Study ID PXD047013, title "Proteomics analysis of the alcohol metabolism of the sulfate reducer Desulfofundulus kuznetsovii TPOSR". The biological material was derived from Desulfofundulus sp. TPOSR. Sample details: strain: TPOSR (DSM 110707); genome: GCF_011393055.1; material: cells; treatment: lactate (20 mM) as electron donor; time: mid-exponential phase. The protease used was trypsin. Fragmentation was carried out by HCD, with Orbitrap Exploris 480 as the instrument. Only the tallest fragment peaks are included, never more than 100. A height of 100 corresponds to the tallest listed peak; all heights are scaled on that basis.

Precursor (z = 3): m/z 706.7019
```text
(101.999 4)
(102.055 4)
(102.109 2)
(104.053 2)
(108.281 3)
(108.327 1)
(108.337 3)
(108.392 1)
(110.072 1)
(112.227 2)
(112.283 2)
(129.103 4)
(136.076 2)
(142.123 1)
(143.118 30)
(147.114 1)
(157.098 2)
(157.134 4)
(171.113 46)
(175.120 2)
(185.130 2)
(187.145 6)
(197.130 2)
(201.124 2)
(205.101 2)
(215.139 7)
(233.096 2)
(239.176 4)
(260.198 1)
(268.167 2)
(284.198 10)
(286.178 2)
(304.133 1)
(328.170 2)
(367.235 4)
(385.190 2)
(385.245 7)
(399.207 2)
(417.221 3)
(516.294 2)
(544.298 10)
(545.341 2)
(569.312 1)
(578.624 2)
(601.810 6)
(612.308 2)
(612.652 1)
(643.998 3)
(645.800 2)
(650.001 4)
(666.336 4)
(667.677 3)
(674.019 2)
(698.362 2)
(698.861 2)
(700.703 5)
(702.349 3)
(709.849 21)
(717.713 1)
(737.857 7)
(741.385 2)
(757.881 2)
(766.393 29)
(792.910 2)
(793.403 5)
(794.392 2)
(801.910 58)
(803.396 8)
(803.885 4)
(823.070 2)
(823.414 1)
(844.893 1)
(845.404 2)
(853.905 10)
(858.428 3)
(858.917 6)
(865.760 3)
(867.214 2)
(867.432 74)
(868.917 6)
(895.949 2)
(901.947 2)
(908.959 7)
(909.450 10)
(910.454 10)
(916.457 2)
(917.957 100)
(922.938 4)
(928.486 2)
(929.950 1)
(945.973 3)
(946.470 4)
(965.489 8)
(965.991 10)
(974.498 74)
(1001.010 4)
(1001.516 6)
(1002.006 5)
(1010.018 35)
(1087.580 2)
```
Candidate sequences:
1. VALTMALSEDREQERELK - confident
PTMs: none
Formula: C88H152N26O32S
Precursor mass error: +2.5 ppm
Explained intensity: 82%
Measured neutral mass: 2117.084 Da
Matched peaks: 147.114 -> y(1), 260.198 -> y(2), 545.341 -> y(4), 1087.580 -> y(8), 544.298 -> y(8)^2+, 601.810 -> y(9)^2+, 666.336 -> y(10)^2+, 709.849 -> y(11)^2+, 766.393 -> y(12)^2+, 801.910 -> y(13)^2+, 867.432 -> y(14)^2+, 917.957 -> y(15)^2+, 612.308 -> y(15)^3+, 974.498 -> y(16)^2+, 650.001 -> y(16)^3+, 1010.018 -> y(17)^2+, 171.113 -> b(2), 284.198 -> b(3), 385.245 -> b(4), 929.950 -> b(16)^2+, 129.103 -> y(1)-H2O, 757.881 -> y(12)-NH3^2+, 792.910 -> y(13)-H2O^2+, 793.403 -> y(13)-NH3^2+, 858.428 -> y(14)-H2O^2+, 858.917 -> y(14)-NH3^2+, 908.959 -> y(15)-H2O^2+, 909.450 -> y(15)-NH3^2+, 965.489 -> y(16)-H2O^2+, 965.991 -> y(16)-NH3^2+, 1001.010 -> y(17)-H2O^2+, 367.235 -> b(4)-H2O, 569.312 -> b(6)-H2O, 143.118 -> a(2), 700.703 -> precursor-H2O^3+, 157.134 -> int. AL-CO, 185.130 -> int. AL, 187.145 -> int. LT-CO, 197.130 -> int. LT-H2O, 201.124 -> int. LS, 205.101 -> int. TM-CO, 215.139 -> int. LT, 233.096 -> int. TM, 268.167 -> int. ALT-H2O, 286.178 -> int. ALT, 304.133 -> int. TMA, 417.221 -> int. ALTM, 102.055 -> E immonium, 104.053 -> M immonium, 1001.516 -> y(17)-H2O^2+ iso1